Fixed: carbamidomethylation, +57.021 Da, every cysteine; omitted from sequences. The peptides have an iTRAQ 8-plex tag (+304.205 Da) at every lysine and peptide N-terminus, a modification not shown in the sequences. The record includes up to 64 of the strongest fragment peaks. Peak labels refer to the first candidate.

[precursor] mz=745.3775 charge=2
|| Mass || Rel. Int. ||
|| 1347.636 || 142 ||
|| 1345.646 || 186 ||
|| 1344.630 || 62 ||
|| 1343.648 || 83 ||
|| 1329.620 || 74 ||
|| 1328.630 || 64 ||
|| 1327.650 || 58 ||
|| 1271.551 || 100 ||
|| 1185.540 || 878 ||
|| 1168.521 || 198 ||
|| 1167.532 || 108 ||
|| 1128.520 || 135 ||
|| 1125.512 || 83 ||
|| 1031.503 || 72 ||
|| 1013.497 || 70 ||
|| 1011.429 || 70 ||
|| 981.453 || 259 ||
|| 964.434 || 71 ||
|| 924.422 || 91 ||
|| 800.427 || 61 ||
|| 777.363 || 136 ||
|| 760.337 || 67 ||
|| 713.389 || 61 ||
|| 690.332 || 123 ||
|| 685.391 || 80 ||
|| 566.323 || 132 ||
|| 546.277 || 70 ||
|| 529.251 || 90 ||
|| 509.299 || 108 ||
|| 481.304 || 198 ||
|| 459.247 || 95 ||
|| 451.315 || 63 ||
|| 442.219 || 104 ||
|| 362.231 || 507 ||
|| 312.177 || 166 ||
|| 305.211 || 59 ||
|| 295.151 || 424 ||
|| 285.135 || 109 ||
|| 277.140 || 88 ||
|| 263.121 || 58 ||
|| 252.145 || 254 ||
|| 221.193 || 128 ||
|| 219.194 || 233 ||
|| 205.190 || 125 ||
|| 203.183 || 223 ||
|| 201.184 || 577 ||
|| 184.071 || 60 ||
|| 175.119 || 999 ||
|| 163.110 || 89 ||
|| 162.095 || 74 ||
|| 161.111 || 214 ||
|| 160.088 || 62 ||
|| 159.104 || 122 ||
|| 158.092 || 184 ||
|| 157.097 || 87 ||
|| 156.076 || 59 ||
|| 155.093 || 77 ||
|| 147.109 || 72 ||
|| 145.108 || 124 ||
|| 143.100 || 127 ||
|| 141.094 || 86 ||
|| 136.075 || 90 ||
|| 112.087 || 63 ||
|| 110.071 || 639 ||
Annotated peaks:
- y1, 175.12
- immonium H, 110.07
- b1, 362.23
- y2-NH3, 295.15
- y9, 981.45
- a2, 481.30
- y1-NH3, 158.09
- y2, 312.18
- y7, 777.36
- y10, 1128.52
- b3, 566.32
- y6, 690.33
- int(FH), 285.14
- b2, 509.30
- y3-NH3, 442.22
- y3, 459.25
- y8, 924.42
- y4-NH3, 529.25
- b8, 1031.50
- y9-NH3, 964.43
- b8-H2O, 1013.50
- y4, 546.28
- y7-NH3, 760.34
- immonium R-NH3, 112.09
- b5, 800.43
- b4, 713.39
- cleaved tag, 305.21
Call: GFGFSGSSFHR (prob. 99%)
Theoretical neutral mass: 1488.7417 Da
Intensity explained: 49%
Protein match: Peptidyl-prolyl cis-trans isomerase (PHATRDRAFT_43152, B7FQT3)
Stretches of unproven order: G6-S7

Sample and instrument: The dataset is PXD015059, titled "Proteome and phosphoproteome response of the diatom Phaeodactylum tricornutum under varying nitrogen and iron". This sample is of Phaeodactylum tricornutum origin. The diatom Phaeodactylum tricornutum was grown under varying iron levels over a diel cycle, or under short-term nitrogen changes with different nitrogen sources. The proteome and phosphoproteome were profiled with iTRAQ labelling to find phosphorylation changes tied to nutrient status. Experimental condition: material: cells. Protease for the digest: trypsin. Acquisition was done on LTQ Orbitrap Velos.